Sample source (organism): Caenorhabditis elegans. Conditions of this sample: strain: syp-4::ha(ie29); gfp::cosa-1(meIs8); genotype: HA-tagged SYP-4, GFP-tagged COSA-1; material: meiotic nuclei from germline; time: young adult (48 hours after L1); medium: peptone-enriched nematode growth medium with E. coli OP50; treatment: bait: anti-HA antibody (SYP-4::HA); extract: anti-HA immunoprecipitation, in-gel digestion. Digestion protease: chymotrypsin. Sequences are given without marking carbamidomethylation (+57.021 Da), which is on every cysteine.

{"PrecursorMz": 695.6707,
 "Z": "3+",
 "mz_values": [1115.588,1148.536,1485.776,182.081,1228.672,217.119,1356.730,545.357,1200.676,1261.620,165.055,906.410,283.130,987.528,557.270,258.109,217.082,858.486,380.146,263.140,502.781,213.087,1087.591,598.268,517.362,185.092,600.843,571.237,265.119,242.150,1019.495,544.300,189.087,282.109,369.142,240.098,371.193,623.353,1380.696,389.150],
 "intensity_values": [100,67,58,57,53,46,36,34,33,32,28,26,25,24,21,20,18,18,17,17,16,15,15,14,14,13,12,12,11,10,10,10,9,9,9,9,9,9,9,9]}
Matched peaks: y1 +Y (182.081) | y2 +T (283.130) | b4 (545.357) | b7 +PSE (858.486) | b8 +E (987.528) | b9 +Q (1115.588) | b10 +I (1228.672) | b11 +Q (1356.730) | b12 +E (1485.776) | y2-H2O (265.119) | y3-H2O (380.146) | a4 (517.362) | a9 (1087.591) | a10 (1200.676) | int. PS (185.092) | int. SE-CO (189.087) | int. SE (217.082) | int. EQ-H2O (240.098) | int. QI (242.150) | int. EQ (258.109) | int. EQI (371.193) | int. QEM (389.150) | int. PSEEQ (571.237)
Candidate sequences:
  RKLFPSEEQIQEMADTY (secure)
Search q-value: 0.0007
Species: Caenorhabditis elegans